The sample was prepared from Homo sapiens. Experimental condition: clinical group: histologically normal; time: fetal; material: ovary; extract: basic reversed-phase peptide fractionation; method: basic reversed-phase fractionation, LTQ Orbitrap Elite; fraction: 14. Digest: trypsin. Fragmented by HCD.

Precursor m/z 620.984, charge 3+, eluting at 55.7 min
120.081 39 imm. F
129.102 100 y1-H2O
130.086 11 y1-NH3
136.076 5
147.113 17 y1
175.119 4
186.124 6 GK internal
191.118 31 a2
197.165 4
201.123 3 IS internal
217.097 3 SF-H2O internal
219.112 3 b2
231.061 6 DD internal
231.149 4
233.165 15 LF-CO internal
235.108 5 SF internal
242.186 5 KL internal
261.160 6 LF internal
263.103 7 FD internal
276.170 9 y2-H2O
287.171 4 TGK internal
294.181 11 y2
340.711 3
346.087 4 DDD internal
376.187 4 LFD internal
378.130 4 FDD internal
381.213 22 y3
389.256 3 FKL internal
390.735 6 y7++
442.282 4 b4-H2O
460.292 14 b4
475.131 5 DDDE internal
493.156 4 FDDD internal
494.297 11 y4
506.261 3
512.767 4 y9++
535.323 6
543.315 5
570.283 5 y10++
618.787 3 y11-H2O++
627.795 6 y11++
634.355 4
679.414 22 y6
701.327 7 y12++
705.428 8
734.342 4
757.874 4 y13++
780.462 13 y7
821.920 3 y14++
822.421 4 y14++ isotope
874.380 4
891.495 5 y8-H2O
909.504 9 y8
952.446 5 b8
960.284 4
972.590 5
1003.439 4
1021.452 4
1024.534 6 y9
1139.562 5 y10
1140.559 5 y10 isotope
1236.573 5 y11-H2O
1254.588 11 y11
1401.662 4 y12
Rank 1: AFKLFDDDETGKISFK
Match probability: 99%
Mods: none
Matched intensity: 87%
Bond coverage: 13 of 15
From protein: Centrin-2 (CETN2, P41208)
Protein's organism: Homo sapiens
Neutral mass: 1859.930 Da
Residues the ladder does not order: A1-F2, G11-K12